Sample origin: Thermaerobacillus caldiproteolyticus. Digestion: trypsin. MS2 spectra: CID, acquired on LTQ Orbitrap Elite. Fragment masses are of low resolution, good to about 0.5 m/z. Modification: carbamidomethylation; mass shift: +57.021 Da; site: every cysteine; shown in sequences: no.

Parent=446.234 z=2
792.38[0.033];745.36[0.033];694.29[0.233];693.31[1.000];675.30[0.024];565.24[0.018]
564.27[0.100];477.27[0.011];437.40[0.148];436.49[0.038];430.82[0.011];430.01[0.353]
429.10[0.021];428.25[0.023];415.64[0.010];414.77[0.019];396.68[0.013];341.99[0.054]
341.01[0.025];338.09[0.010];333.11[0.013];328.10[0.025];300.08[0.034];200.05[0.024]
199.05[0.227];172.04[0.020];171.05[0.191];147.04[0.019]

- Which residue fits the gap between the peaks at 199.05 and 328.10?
  The spacing comes out at 129.05. That corresponds to glutamate (E), residue mass 129.04.

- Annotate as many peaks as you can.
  {"147.04": "y1", "171.05": "a2", "199.05": "b2", "328.10": "b3", "437.40": "precursor-H2O++", "564.27": "y5", "565.24": "y5 isotope", "675.30": "y6-H2O", "693.31": "y6", "694.29": "y6 isotope", "745.36": "b7", "792.38": "y7"}

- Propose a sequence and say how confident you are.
  VVESCGIK, 99%

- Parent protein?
  NH(3)-dependent NAD(+) synthetase (nadE, A0A7V9Z409), residues 69 to 76.

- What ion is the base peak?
  m/z 693.31, ion y6, the last 6 residues (ESCGIK), charge 1+.